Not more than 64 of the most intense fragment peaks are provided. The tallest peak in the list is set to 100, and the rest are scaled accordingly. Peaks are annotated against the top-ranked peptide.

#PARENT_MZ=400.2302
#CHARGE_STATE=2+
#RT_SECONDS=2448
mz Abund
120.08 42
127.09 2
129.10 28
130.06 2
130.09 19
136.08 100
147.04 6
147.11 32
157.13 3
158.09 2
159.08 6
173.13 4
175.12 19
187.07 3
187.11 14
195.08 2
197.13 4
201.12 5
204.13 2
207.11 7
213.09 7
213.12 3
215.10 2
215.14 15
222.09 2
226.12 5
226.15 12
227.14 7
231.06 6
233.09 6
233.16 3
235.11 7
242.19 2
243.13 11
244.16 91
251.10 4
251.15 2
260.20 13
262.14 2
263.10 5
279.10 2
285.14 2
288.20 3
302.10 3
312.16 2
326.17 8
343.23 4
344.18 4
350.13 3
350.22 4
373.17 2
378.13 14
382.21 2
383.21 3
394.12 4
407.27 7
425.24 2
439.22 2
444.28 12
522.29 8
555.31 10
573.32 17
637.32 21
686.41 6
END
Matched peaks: 147.11 y1 +K | 244.16 y2 +P | 343.23 y3 +V | 444.28 y4 +T | 573.32 y5 +E | 686.41 y6 +L | 227.14 b2 +[Acetyl]-AL | 129.10 y1-H2O | 130.09 y1-NH3 | 226.15 y2-H2O | 555.31 y5-H2O | 439.22 b4-H2O | 326.17 LET-H2O internal | 344.18 LET internal
Proposed peptides: {"[Acetyl]-ALETVPK": 0.99}
Modifications: acetylation on the N-terminus
Mass error: -3.6 ppm
Bonds covered: 6 of 6
Residues whose order the peaks leave open: none

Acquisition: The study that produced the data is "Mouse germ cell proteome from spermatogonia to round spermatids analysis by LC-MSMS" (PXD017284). Species sampled: Mus musculus. Conditions of this sample: material: male germ cells; time: round spermatids; fraction: fraction 1. The proteins had been digested by trypsin. How were the spectra acquired? On Q Exactive HF, using HCD.